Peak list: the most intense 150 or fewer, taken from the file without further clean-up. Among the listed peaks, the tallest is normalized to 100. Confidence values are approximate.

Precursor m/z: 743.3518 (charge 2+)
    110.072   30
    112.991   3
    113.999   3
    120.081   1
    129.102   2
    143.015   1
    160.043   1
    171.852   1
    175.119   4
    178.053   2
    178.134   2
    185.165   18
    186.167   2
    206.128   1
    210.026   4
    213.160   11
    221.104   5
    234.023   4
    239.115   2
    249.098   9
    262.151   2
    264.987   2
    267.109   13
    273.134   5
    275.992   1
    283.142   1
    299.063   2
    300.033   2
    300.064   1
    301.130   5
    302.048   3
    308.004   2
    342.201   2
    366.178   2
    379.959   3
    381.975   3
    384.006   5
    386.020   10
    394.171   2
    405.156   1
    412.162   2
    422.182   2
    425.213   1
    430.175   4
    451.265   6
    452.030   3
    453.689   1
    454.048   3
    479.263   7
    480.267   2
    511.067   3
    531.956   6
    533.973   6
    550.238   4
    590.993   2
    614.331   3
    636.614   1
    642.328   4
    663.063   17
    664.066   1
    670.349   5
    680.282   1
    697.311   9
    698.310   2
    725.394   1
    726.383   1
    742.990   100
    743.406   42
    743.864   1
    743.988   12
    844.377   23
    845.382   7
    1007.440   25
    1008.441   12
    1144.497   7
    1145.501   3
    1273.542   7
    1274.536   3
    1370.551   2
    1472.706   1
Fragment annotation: 110.072 = imm. H | 120.081 = imm. F | 175.119 = y1 | 185.165 = a2 | 186.167 = a2 isotope | 213.160 = b2 | 239.115 = internal EH-CO | 249.098 = internal EH-H2O | 262.151 = y2 | 267.109 = internal EH | 273.134 = internal HY-CO | 301.130 = internal HY | 342.201 = b3 | 366.178 = internal VEH | 405.156 = y3-NH3 | 412.162 = internal EHY-H2O | 422.182 = y3 | 430.175 = internal EHY | 451.265 = a4 | 479.263 = b4 | 480.267 = b4 isotope | 550.238 = y4 | 614.331 = a5 | 642.328 = b5 | 680.282 = y5-NH3 | 697.311 = y5 | 698.310 = y5 isotope | 844.377 = y6 | 845.382 = y6 isotope | 1007.440 = y7 | 1008.441 = y7 isotope | 1144.497 = y8 | 1145.501 = y8 isotope | 1273.542 = y9 | 1274.536 = y9 isotope
First choice: LVEHYFFQC(cam)SR [almost certain, 99%]
Matched intensity: 47%; Cleavages seen: 9 of 10; Protein: Superoxide dismutase, putative (LtaPh_3027600, A0A640KMR3); Protein positions: 257-267; Organism: Leishmania tarentolae; Measured neutral mass: 1484.689 Da

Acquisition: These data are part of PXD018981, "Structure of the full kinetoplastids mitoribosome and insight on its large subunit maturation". Species listed for the study: Leishmania tarentolae and Trypanosoma cruzi cruzi. Digestion protease: trypsin. Measured on Q Exactive.